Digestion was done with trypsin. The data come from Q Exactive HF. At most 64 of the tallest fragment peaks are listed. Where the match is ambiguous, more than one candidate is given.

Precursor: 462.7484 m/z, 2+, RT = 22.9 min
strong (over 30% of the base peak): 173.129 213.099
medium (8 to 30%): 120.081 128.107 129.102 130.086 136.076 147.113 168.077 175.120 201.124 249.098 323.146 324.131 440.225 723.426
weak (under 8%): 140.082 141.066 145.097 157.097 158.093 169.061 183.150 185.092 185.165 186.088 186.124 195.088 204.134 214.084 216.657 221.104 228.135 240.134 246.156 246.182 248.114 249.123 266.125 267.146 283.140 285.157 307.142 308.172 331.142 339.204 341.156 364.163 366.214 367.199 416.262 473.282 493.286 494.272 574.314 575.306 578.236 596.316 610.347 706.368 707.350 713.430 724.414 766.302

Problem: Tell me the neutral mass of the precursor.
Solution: Applying (m/z − 1.00728) × 2 yields 923.482 Da.

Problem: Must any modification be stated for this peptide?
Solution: No reportable modification.

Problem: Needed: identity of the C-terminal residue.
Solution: That is glycine (G).

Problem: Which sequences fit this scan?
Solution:
1. SIQGVVQHG [99%]

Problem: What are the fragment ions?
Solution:
213.099 → y2
341.156 → y3
440.225 → y4
596.316 → y6
201.124 → b2
195.088 → y2-H2O
323.146 → y3-H2O
324.131 → y3-NH3
707.350 → y7-NH3
173.129 → a2
285.157 → int QGV

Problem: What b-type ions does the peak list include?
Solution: b2.

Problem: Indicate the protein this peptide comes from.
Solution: Orotidine 5'-phosphate decarboxylase (pyrF, B4EW04, Proteus mirabilis), residues 240 to 248.

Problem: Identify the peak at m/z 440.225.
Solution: The peak at m/z 440.225 is the ion y4, which here means the last 4 residues (VQHG), charge 1+.